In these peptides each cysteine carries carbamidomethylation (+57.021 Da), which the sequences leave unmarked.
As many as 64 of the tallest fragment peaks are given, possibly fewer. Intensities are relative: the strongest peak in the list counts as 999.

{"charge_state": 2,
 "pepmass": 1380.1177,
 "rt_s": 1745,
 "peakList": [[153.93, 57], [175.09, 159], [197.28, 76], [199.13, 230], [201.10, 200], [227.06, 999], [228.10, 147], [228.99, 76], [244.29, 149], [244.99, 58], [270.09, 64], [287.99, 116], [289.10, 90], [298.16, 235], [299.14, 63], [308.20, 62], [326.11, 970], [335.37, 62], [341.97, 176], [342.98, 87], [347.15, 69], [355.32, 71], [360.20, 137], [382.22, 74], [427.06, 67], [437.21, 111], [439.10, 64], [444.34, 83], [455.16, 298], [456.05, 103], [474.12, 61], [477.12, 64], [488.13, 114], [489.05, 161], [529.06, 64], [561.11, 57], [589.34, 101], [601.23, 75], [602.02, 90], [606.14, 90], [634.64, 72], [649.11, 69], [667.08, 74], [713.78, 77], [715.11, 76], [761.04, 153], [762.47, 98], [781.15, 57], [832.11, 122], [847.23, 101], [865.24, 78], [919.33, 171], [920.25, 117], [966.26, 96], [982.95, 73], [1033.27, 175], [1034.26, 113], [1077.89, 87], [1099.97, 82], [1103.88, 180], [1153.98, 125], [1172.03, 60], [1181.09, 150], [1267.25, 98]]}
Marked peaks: 175.09: y1, 360.20: y3, 488.13: y4, 601.23: y5, 761.04: y6, 832.11: y7, 919.33: y8, 1033.27: y9, 326.11: b3, 455.16: b4, 341.97: y3-H2O, 308.20: b3-H2O, 437.21: b4-H2O, 201.10: a2, 298.16: a3, 427.06: a4, 456.05: b4 13C, 920.25: y8 13C, 1034.26: y9 13C
Best match: EVPEVPEDTYEQYFNSACIQANR
Est. probability: 0.99
Next best: n/a
Modifications: only the fixed ones
Formula: C119H175N31O43S
Monoisotopic mass: 2758.2181 Da
Precursor mass error: +1.0 ppm
Share of listed intensity explained: 42%
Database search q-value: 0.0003
Order not fixed by the main ion series: E1-P3, V5-F14, A21-N22

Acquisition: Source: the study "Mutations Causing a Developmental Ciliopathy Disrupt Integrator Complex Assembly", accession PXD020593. Species in the dataset: Drosophila melanogaster and Homo sapiens. Conditions of this sample: strain: S2. The protease used was trypsin. Instrument for these spectra: Orbitrap Fusion. Expect fragment mass errors of up to 0.5 m/z.